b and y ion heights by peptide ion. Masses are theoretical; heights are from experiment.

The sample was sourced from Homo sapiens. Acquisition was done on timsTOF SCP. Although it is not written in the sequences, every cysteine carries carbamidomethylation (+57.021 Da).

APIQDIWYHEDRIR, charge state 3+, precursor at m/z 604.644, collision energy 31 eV
* 282.181 (38) [b3]
* 288.203 (33) [y2]
* 410.240 (42) [b4]
* 413.220 (52) [y6^2]
* 444.304 (46) [y3]
* 494.752 (52) [y7^2]
* 525.267 (60) [b5]
* 559.331 (62) [y4]
* 587.791 (64) [y8^2]
* 644.333 (23) [y9^2]
* 701.847 (43) [y10^2]
* 765.876 (89) [y11^2]
* 819.407 (35) [b13^2]
* 822.418 (100) [y12^2]
* 824.430 (39) [b7]
* 870.944 (47) [y13^2]
* 988.496 (22) [y7]

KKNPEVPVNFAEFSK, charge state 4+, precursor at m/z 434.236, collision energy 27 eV
* 234.145 (22) [y2]
* 348.706 (100) [b6^2]
* 381.213 (49) [y3]
* 397.232 (50) [b7^2]
* 446.766 (75) [b8^2]
* 503.788 (74) [b9^2]
* 510.256 (51) [y4]
* 581.293 (50) [y5]
* 696.404 (27) [b6]
* 1006.568 (49) [b9]

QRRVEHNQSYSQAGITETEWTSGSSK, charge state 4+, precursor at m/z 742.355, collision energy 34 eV
* 321.177 (34) [y3]
* 378.198 (30) [y4]
* 441.204 (8) [y8^2]
* 465.230 (45) [y5]
* 491.727 (51) [y9^2]
* 524.773 (34) [b8^2]
* 566.278 (35) [y6]
* 606.773 (35) [y11^2]
* 693.337 (48) [b11^2]
* 727.344 (90) [y14^2]
* 752.357 (43) [y7]
* 757.366 (30) [b12^2]
* 792.885 (34) [b13^2]
* 821.396 (100) [b14^2]
* 877.938 (42) [b15^2]
* 881.400 (34) [y8]
* 928.462 (31) [b16^2]
* 982.448 (19) [y9]
* 992.983 (37) [b17^2]
* 1043.507 (22) [b18^2]
* 1111.490 (32) [y10]
* 1212.538 (18) [y11]
* 1325.622 (12) [y12]
* 1382.643 (27) [y13]

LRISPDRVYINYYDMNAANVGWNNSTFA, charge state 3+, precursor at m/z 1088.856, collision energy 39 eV
* 237.123 (20) [y2]
* 338.171 (36) [y3]
* 425.203 (17) [y4]
* 469.283 (90) [b8^2]
* 470.309 (18) [b4]
* 539.246 (56) [y5]
* 550.814 (43) [b9^2]
* 607.356 (52) [b10^2]
* 653.289 (46) [y6]
* 664.378 (75) [b11^2]
* 745.909 (60) [b12^2]
* 827.441 (33) [b13^2]
* 839.368 (81) [y7]
* 884.954 (41) [b14^2]
* 896.390 (100) [y8]
* 950.475 (50) [b15^2]
* 995.458 (24) [y9]
* 1007.496 (61) [b16^2]
* 1043.015 (23) [b17^2]
* 1109.501 (17) [y10]
* 1135.555 (42) [b19^2]
* 1180.538 (12) [y11]
* 1185.089 (63) [b20^2]
* 1213.600 (38) [b21^2]
* 1306.639 (53) [b22^2]
* 1363.661 (31) [b23^2]
* 1365.618 (40) [y13]
* 1420.682 (25) [b24^2]
* 1514.722 (34) [b26^2]

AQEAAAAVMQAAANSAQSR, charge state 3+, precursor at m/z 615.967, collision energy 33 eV
* 329.146 (91) [b3]
* 461.247 (39) [y4]
* 471.220 (32) [b5]
* 542.257 (100) [b6]
* 548.279 (63) [y5]
* 567.770 (30) [y11^2]
* 613.294 (43) [b7]
* 662.322 (45) [y6]
* 712.362 (58) [b8]
* 733.359 (73) [y7]
* 804.396 (32) [y8]
* 1003.492 (80) [y10]

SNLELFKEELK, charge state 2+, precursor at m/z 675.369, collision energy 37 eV
* 202.082 (25) [b2]
* 260.197 (50) [y2]
* 315.166 (74) [b3]
* 389.239 (53) [y3]
* 444.209 (90) [b4]
* 518.282 (76) [y4]
* 557.293 (32) [b5]
* 646.377 (100) [y5]
* 704.361 (14) [b6]
* 793.445 (70) [y6]
* 832.456 (32) [b7]
* 906.529 (43) [y7]
* 961.499 (21) [b8]
* 1035.572 (40) [y8]
* 1090.542 (21) [b9]
* 1148.656 (41) [y9]
* 1203.626 (14) [b10]

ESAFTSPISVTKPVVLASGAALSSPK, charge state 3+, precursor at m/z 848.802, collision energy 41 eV
* 288.119 (35) [b3]
* 418.230 (37) [y4]
* 435.187 (58) [b4]
* 602.351 (95) [y6]
* 623.267 (40) [b6]
* 673.388 (22) [y7]
* 720.320 (44) [b7]
* 730.409 (56) [y8]
* 763.451 (12) [y16^2]
* 817.441 (57) [y9]
* 828.964 (60) [b16^2]
* 856.501 (66) [y18^2]
* 888.479 (29) [y10]
* 913.043 (65) [y19^2]
* 1001.563 (35) [y11]
* 1005.086 (100) [y21^2]
* 1055.609 (25) [y22^2]
* 1100.631 (54) [y12]
* 1120.552 (5) [b11]
* 1129.144 (37) [y23^2]

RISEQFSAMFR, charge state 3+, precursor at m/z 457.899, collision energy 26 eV
* 357.224 (93) [b3]
* 486.267 (79) [b4]
* 611.297 (100) [y5]
* 614.326 (95) [b5]
* 758.365 (66) [y6]
* 761.394 (61) [b6]